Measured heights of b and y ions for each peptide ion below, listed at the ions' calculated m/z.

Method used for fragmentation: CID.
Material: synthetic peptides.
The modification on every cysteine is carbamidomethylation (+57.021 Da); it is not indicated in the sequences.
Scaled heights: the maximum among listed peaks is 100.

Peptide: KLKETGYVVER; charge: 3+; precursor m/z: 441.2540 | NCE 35
	(175.12,8.00) = y1
	(202.12,4.00) = y3 2+
	(242.19,5.00) = b2
	(251.65,11.00) = y4 2+
	(300.69,1.00) = b5 2+
	(304.16,18.99) = y2
	(329.20,2.00) = b6 2+
	(333.18,5.00) = y5 2+
	(370.28,3.00) = b3
	(403.23,100.00) = y3
	(410.73,15.00) = b7 2+
	(412.22,1.00) = y7 2+
	(460.27,21.00) = b8 2+
	(499.32,3.00) = b4
	(502.30,58.01) = y4
	(509.80,3.00) = b9 2+
	(540.79,16.00) = y9 2+
	(574.32,3.00) = b10 2+
	(597.33,52.98) = y10 2+
	(600.37,3.00) = b5
	(657.39,4.00) = b6
	(665.36,8.00) = y5
	(722.38,4.00) = y6
	(820.46,7.00) = b7
	(823.43,2.00) = y7
	(919.52,2.00) = b8
	(952.47,3.00) = y8

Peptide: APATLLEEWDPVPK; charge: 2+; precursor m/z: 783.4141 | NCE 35
	(240.13,1.00) = b3
	(244.17,31.01) = y2
	(341.18,4.00) = b4
	(343.23,1.00) = y3
	(440.29,75.00) = y4
	(454.27,15.00) = b5
	(555.31,32.01) = y5
	(556.78,4.00) = y9 2+
	(567.35,18.99) = b6
	(696.39,18.99) = b7
	(741.39,34.01) = y6
	(747.90,11.00) = y13 2+
	(825.44,23.00) = b8
	(870.44,34.01) = y7
	(999.48,64.99) = y8
	(1011.51,30.00) = b9
	(1112.56,68.02) = y9
	(1126.54,100.00) = b10
	(1223.59,1.00) = b11
	(1225.65,16.00) = y10
	(1322.66,79.00) = b12
	(1326.69,12.00) = y11
	(1397.73,7.00) = y12

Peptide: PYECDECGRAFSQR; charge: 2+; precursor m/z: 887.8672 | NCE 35
	(261.12,5.00) = b2
	(303.18,4.00) = y2
	(390.21,32.01) = y3
	(411.22,1.00) = y7 2+
	(491.24,30.00) = y8 2+
	(537.28,21.00) = y4
	(550.20,11.00) = b4
	(555.76,83.98) = y9 2+
	(584.21,4.00) = b9 2+
	(608.32,49.00) = y5
	(613.27,13.00) = y10 2+
	(619.73,5.00) = b10 2+
	(665.22,56.01) = b5
	(693.29,100.00) = y11 2+
	(736.78,3.00) = b12 2+
	(757.81,21.00) = y12 2+
	(764.42,3.00) = y6
	(794.27,10.00) = b6
	(800.81,5.00) = b13 2+
	(821.44,8.00) = y7
	(839.34,18.01) = y13 2+
	(954.30,13.00) = b7
	(981.47,25.00) = y8
	(1110.51,48.00) = y9
	(1167.42,20.00) = b9
	(1225.54,2.00) = y10
	(1238.46,8.00) = b10
	(1385.57,12.00) = y11
	(1472.56,6.00) = b12
	(1600.62,18.99) = b13

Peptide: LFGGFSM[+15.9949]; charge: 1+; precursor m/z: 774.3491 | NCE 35
	(253.09,23.00) = y2
	(261.16,2.00) = b2
	(318.18,2.00) = b3
	(375.20,23.00) = b4
	(400.15,18.99) = y3
	(457.18,11.00) = y4
	(514.20,100.00) = y5
	(522.27,72.02) = b5
	(609.30,50.00) = b6
	(661.27,20.00) = y6

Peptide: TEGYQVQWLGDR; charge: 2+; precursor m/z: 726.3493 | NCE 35
	(231.10,13.05) = b2
	(288.12,11.60) = b3
	(290.15,5.80) = y2
	(347.17,55.08) = y3
	(387.70,1.45) = y6 2+
	(451.18,11.60) = b4
	(460.25,49.27) = y4
	(501.26,5.80) = y8 2+
	(579.24,15.94) = b5
	(582.79,4.35) = y9 2+
	(611.30,20.29) = y10 2+
	(646.33,86.96) = y5
	(675.83,5.80) = y11 2+
	(678.31,39.14) = b6
	(774.39,100.00) = y6
	(806.37,21.74) = b7
	(873.46,69.58) = y7
	(992.45,18.84) = b8
	(1001.52,56.54) = y8
	(1105.53,24.63) = b9
	(1162.55,4.35) = b10
	(1164.58,7.24) = y9
	(1221.60,40.58) = y10
	(1277.58,5.80) = b11

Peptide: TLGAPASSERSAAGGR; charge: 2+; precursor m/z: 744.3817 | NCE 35
	(215.14,4.35) = b2
	(272.16,23.91) = b3
	(289.16,4.35) = y3
	(343.20,10.87) = b4
	(360.20,6.52) = y4
	(402.21,4.35) = y8 2+
	(431.24,8.70) = y5
	(445.73,2.17) = y9 2+
	(489.24,6.52) = y10 2+
	(518.27,36.96) = y6
	(529.27,2.17) = b11 2+
	(564.79,39.14) = b12 2+
	(573.29,32.62) = y12 2+
	(600.30,8.70) = b13 2+
	(608.81,15.22) = y13 2+
	(628.82,8.70) = b14 2+
	(637.32,43.48) = y14 2+
	(657.33,13.05) = b15 2+
	(674.37,30.44) = y7
	(685.35,2.17) = b8
	(693.86,15.22) = y15 2+
	(803.41,4.35) = y8
	(814.39,4.35) = b9
	(890.44,2.17) = y9
	(970.50,13.05) = b10
	(977.48,2.17) = y10
	(1057.53,4.35) = b11
	(1128.56,100.00) = b12
	(1145.57,10.87) = y12
	(1199.60,10.87) = b13
	(1256.62,21.74) = b14
	(1313.64,17.40) = b15

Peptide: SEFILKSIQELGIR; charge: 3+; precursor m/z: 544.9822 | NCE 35
	(173.12,2.00) = y3 2+
	(175.12,4.00) = y1
	(217.08,11.00) = b2
	(229.66,2.00) = y4 2+
	(288.20,2.00) = y2
	(294.18,1.00) = y5 2+
	(345.22,12.00) = y3
	(358.21,4.00) = y6 2+
	(359.71,2.00) = b6 2+
	(364.15,7.00) = b3
	(403.23,2.00) = b7 2+
	(458.31,7.00) = y4
	(459.77,9.00) = b8 2+
	(477.23,6.00) = b4
	(522.31,18.99) = y9 2+
	(523.80,17.00) = b9 2+
	(578.86,18.99) = y10 2+
	(587.35,7.00) = y5
	(588.32,7.00) = b10 2+
	(590.32,6.00) = b5
	(635.40,11.00) = y11 2+
	(644.86,5.00) = b11 2+
	(673.37,4.00) = b12 2+
	(708.93,100.00) = y12 2+
	(715.41,10.00) = y6
	(718.41,2.00) = b6
	(729.91,4.00) = b13 2+
	(773.45,1.00) = y13 2+
	(805.45,2.00) = b7
	(828.49,1.00) = y7
	(915.53,1.00) = y8
	(918.53,2.00) = b8

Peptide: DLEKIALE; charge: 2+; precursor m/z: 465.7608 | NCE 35
	(148.06,14.00) = y1
	(229.12,42.99) = b2
	(243.63,2.00) = b4 2+
	(261.14,6.00) = y2
	(332.18,2.00) = y3
	(351.71,15.00) = y6 2+
	(358.16,1.00) = b3
	(392.23,4.00) = b7 2+
	(599.34,2.00) = b5
	(670.38,8.00) = b6
	(702.40,100.00) = y6
	(783.46,38.99) = b7

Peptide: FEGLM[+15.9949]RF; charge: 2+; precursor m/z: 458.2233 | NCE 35
	(166.09,2.00) = y1
	(277.12,40.99) = b2
	(322.19,5.00) = y2
	(334.14,7.00) = b3
	(375.68,7.00) = b6 2+
	(384.69,4.00) = y6 2+
	(447.22,3.00) = b4
	(469.22,13.00) = y3
	(582.31,4.00) = y4
	(594.26,1.00) = b5
	(639.33,100.00) = y5
	(750.36,3.00) = b6
	(768.37,5.00) = y6

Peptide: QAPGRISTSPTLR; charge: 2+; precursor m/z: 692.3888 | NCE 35
	(288.20,3.00) = y2
	(312.18,2.00) = b6 2+
	(381.21,2.00) = y7 2+
	(389.25,4.00) = y3
	(449.74,2.00) = b9 2+
	(486.30,13.00) = y4
	(498.27,2.00) = b10 2+
	(510.28,6.00) = b5
	(515.80,3.00) = y9 2+
	(544.31,2.00) = y10 2+
	(548.79,1.00) = b11 2+
	(573.34,12.00) = y5
	(592.84,24.00) = y11 2+
	(605.33,5.00) = b12 2+
	(623.36,4.00) = b6
	(628.36,25.00) = y12 2+
	(674.38,100.00) = y6
	(710.39,2.00) = b7
	(761.42,29.00) = y7
	(811.44,4.00) = b8
	(874.50,33.01) = y8
	(898.47,11.00) = b9
	(1096.57,4.00) = b11
	(1184.67,2.00) = y11
	(1209.66,24.00) = b12

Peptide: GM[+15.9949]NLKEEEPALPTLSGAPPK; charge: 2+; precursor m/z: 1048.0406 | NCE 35
	(319.11,1.64) = b3
	(341.22,18.03) = y3
	(412.26,1.64) = y4
	(432.19,8.20) = b4
	(469.28,3.28) = y5
	(556.31,6.56) = y6
	(560.29,3.28) = b5
	(574.84,1.64) = y12 2+
	(669.39,3.28) = y7
	(689.33,8.20) = b6
	(713.85,1.64) = b13 2+
	(770.44,3.28) = y8
	(818.37,11.47) = b7
	(832.45,6.56) = y16 2+
	(842.42,3.28) = b16 2+
	(867.49,75.39) = y9
	(877.94,4.92) = b17 2+
	(888.99,4.92) = y17 2+
	(926.46,3.28) = b18 2+
	(946.01,4.92) = y18 2+
	(947.41,47.53) = b8
	(974.99,3.28) = b19 2+
	(980.58,16.39) = y10
	(1019.53,1.64) = y19 2+
	(1051.61,1.64) = y11
	(1115.50,3.28) = b10
	(1148.67,100.00) = y12
	(1228.59,34.42) = b11
	(1277.71,22.95) = y13
	(1406.75,19.68) = y14
	(1535.80,27.88) = y15
	(1539.77,6.56) = b14
	(1626.80,1.64) = b15
	(1663.89,4.92) = y16
	(1683.83,1.64) = b16
	(1754.86,26.22) = b17

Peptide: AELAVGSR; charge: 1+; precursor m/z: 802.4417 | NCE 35
	(314.17,6.00) = b3
	(385.21,9.00) = b4
	(418.24,4.00) = y4
	(484.28,3.00) = b5
	(489.28,3.00) = y5
	(602.36,100.00) = y6
	(628.33,1.00) = b7
	(731.40,1.00) = y7

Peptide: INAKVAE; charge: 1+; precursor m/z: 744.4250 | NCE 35
	(228.13,5.00) = b2
	(299.17,13.00) = b3
	(427.27,31.01) = b4
	(446.26,6.00) = y4
	(517.30,11.00) = y5
	(526.33,100.00) = b5
	(597.37,56.98) = b6
	(631.34,2.00) = y6

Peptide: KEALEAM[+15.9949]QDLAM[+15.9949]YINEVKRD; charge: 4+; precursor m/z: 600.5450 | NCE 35
	(258.14,4.00) = b2
	(259.16,2.00) = y4 2+
	(286.16,2.00) = b5 2+
	(290.15,1.00) = y2
	(321.68,2.00) = b6 2+
	(323.68,1.00) = y5 2+
	(329.18,4.00) = b3
	(380.70,3.00) = y6 2+
	(395.19,22.00) = b7 2+
	(418.88,10.00) = y10 3+
	(437.24,5.00) = y7 2+
	(442.27,12.00) = b4
	(456.57,7.00) = y11 3+
	(459.22,12.00) = b8 2+
	(494.91,6.00) = y12 3+
	(517.31,36.01) = y4
	(518.77,15.00) = y8 2+
	(537.60,16.00) = y13 3+
	(571.31,30.00) = b5
	(573.28,75.98) = b10 2+
	(586.61,45.00) = y14 3+
	(592.29,46.00) = y9 2+
	(608.80,2.00) = b11 2+
	(610.29,25.00) = y15 3+
	(627.81,62.01) = y10 2+
	(642.35,29.00) = b6
	(646.35,2.00) = y5
	(653.30,9.00) = y16 3+
	(682.32,4.00) = b12 2+
	(684.35,75.98) = y11 2+
	(691.00,4.00) = y17 3+
	(704.01,5.00) = b18 3+
	(714.68,3.00) = y18 3+
	(741.87,70.02) = y12 2+
	(756.05,13.00) = b19 3+
	(757.69,4.00) = y19 3+
	(760.39,3.00) = y6
	(763.85,3.00) = b13 2+
	(789.38,14.00) = b7
	(805.90,100.00) = y13 2+
	(820.39,2.00) = b14 2+
	(873.48,2.00) = y7
	(879.41,9.00) = y14 2+
	(914.93,2.00) = y15 2+
	(917.44,3.00) = b8
	(941.93,2.00) = b16 2+
	(979.45,2.00) = y16 2+
	(1032.47,4.00) = b9
	(1071.51,14.00) = y18 2+
	(1145.55,2.00) = b10